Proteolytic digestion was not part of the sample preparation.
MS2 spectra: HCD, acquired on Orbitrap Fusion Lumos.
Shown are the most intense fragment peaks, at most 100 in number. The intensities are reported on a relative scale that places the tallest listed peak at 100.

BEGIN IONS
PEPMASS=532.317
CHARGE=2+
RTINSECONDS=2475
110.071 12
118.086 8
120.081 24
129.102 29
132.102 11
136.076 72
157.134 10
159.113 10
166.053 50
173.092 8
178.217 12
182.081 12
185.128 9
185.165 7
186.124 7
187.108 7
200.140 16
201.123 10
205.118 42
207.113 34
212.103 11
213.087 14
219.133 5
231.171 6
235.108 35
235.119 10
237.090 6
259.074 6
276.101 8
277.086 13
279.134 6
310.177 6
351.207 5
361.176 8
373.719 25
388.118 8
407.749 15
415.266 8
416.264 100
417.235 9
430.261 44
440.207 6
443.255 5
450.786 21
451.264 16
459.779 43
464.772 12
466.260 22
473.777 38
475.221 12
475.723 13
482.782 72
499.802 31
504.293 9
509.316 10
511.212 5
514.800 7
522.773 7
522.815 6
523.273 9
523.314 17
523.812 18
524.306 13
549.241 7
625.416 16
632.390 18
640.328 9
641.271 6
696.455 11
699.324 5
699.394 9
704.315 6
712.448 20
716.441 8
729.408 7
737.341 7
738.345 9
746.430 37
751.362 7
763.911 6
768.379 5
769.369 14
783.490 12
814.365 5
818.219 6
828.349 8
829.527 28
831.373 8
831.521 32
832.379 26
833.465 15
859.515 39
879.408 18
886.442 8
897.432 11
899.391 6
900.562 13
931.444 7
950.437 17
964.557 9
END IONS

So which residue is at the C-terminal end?
Valine, written V.

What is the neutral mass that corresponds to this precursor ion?
In daltons, 1062.619, from (m/z − 1.00728) × 2.

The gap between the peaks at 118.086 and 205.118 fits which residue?
Taking the difference yields 87.032, in agreement with serine (S), residue mass 87.032.

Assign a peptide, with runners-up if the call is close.
YALRKNISV
Est. probability: 0.99

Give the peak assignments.
136.076: Imm-Y
430.261: b7^2+
205.118: y2
859.515: b7
473.777: b8^2+
746.430: b6
235.108: b2
207.113: a2
831.521: a7
829.527: y7
373.719: b6^2+
450.786: y8^2+
523.812: prec-H2O^2+ iso1
632.390: b5
523.314: prec-H2O^2+
900.562: y8
464.772: b8-H2O^2+
504.293: b4
118.086: y1
716.441: y6
415.266: y7^2+
187.108: y2-H2O
729.408: b6-NH3

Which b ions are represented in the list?
b2, b4, b5, b6, b7 and b8.

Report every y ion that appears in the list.
y1, y2, y6, y7 and y8.